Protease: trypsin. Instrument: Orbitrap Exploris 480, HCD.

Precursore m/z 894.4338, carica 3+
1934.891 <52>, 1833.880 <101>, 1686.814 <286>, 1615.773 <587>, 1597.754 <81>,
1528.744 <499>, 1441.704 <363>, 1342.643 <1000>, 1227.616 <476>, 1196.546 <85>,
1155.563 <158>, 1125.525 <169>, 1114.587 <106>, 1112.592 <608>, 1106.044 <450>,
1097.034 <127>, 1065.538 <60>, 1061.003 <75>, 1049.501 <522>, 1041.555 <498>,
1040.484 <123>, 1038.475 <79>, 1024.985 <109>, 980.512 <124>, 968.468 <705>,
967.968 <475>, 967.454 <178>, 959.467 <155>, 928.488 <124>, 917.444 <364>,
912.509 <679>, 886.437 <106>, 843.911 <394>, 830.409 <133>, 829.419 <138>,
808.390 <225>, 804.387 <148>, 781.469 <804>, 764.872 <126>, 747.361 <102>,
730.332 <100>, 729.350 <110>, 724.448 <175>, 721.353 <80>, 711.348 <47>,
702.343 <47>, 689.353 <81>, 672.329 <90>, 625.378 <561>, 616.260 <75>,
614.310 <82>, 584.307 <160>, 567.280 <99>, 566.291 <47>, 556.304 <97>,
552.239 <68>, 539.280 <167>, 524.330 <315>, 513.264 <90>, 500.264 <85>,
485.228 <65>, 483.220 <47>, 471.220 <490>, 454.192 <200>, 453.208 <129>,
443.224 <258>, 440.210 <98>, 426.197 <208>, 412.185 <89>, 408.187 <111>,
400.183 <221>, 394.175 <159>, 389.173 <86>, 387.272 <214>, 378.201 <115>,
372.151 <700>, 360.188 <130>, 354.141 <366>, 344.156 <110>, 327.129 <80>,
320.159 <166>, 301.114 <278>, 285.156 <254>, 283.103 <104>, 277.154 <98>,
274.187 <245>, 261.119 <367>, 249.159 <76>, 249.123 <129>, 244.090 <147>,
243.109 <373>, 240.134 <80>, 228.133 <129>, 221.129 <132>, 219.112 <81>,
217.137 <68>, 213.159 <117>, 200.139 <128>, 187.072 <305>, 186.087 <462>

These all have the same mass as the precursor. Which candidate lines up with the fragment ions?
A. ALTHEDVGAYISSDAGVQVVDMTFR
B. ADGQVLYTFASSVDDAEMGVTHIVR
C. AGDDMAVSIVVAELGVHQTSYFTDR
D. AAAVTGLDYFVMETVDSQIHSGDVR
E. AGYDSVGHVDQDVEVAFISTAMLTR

B. In terms of matched b and y ions, the counts are 3 for A, 31 for B, 2 for C, 3 for D and 1 for E.

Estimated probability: 0.99
Peak identities:
y12: 1342.643
y7: 781.469
y18²⁺ isotope: 968.468
b4: 372.151
y8: 912.509
y10: 1112.592
y15: 1615.773
y5: 625.378
y19²⁺: 1049.501
y14: 1528.744
y9: 1041.555
b5: 471.220
y11: 1227.616
y18²⁺: 967.968
GQ internal: 186.087
y20²⁺: 1106.044
y16²⁺: 843.911
b4-H2O: 354.141
y17²⁺: 917.444
y13: 1441.704
y4: 524.330
b2: 187.072
y16: 1686.814
DGQ internal: 301.114
a5: 443.224
GQV internal: 285.156
y2: 274.187
y15²⁺: 808.390
DGQV internal: 400.183
y3: 387.272
b5-NH3: 454.192
y6: 724.448
TFA internal: 320.159
b6: 584.307
YTF-H2O internal: 394.175
b3: 244.090
b8-H2O: 830.409
TF-CO internal: 221.129
b5-H2O: 453.208
TF internal: 249.123
QV internal: 228.133
QV-CO internal: 200.139
y20-H2O²⁺: 1097.034
y14²⁺: 764.872
VL internal: 213.159
LYT internal: 378.201
b7-H2O: 729.350
a4: 344.156
b7: 747.361
y17: 1833.880
b6-NH3: 567.280
LY internal: 277.154
YTF internal: 412.185
y11²⁺: 614.310
y15-H2O: 1597.754
FA internal: 219.112
y13²⁺: 721.353
LY-CO internal: 249.159
b6-H2O: 566.291